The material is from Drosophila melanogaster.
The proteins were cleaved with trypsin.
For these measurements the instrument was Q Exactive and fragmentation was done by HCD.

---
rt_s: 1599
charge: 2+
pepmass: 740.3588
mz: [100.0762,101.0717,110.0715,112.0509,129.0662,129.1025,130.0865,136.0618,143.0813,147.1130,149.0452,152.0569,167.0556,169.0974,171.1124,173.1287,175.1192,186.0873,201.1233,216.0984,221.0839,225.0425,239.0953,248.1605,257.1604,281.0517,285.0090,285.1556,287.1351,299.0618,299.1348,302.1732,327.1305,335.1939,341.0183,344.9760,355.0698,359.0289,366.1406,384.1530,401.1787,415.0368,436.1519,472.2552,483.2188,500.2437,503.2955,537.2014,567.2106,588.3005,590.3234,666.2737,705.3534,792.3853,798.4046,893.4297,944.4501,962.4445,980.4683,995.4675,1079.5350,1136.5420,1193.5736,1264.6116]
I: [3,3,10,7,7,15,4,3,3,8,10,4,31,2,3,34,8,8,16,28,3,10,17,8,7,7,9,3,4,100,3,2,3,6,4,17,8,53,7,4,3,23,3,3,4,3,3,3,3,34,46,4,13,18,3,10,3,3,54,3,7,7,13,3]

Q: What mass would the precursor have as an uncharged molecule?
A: Taking the proton mass 1.00728 off the m/z and then multiplying by 2 gives 1478.703 Da.

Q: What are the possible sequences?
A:
#1 TNAGGVSTSN(+0.98)SASAVR	confident

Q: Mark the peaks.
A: y_1 175.12, y_5 503.30, y_6 590.32, y_7 705.35, y_8 792.39, y_9 893.43, y_10 980.47, y_11 1079.54, y_12 1136.54, y_13 1193.57, y_14 1264.61, b_2 216.10, b_3 287.14, b_5 401.18, b_6 500.24, y_2-NH3 257.16, y_10-H2O 962.44, b_4-NH3 327.13, b_5-NH3 384.15, b_6-NH3 483.22, a_6 472.26, internal-AGG 186.09, internal-AGGV 285.16

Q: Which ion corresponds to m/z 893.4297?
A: The peak at m/z 893.4297 is y_9: the last 9 residues (TSNSASAVR), charge 1+.